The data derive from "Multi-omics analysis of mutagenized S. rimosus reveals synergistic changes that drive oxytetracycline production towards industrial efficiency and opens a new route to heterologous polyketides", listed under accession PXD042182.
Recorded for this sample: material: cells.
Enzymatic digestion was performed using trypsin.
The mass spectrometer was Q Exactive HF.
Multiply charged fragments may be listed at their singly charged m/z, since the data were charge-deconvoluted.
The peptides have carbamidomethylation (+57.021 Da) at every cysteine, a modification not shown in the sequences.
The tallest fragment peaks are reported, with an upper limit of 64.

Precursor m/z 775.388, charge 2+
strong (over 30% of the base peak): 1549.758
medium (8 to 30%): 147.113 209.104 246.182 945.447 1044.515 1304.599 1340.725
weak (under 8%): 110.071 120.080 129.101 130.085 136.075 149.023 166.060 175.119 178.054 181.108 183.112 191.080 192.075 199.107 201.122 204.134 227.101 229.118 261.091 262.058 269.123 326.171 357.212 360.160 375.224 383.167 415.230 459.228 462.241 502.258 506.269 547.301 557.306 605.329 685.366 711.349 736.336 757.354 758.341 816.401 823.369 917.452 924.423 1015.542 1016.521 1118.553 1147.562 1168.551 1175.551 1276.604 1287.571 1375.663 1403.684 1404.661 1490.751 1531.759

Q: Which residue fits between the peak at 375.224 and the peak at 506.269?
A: Between the peaks lies a gap of 131.045, matching methionine (M), for which the residue mass is 131.040.

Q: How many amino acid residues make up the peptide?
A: Its length is 13 residues.

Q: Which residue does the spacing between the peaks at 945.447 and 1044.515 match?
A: The spacing of 99.068 matches valine (V), whose residue mass is 99.068.

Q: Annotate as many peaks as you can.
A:
147.11	y1
246.18	y2
375.22	y3
506.27	y4
605.33	y5
557.31	b5
685.37	b6
816.40	b7
945.45	b8
1044.52	b9
1175.55	b10
1304.60	b11
1403.68	b12
129.10	y1-H2O
130.09	y1-NH3
357.21	y3-H2O
1375.66	y12-H2O
1287.57	b11-NH3
917.45	a8
1016.52	a9
1147.56	a10
1276.60	a11
360.16	int. MEV
459.23	int. VMEV

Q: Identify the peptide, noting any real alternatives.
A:
#1 RLTGEQMEVMEVK | confident, 99%

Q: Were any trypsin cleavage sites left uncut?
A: 1: after R1.

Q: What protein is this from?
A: AIM24 family protein (SRIMR7_12390, A0ABY3YY18), residues 39 to 51.

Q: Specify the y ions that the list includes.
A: y1, y2, y3, y4 and y5.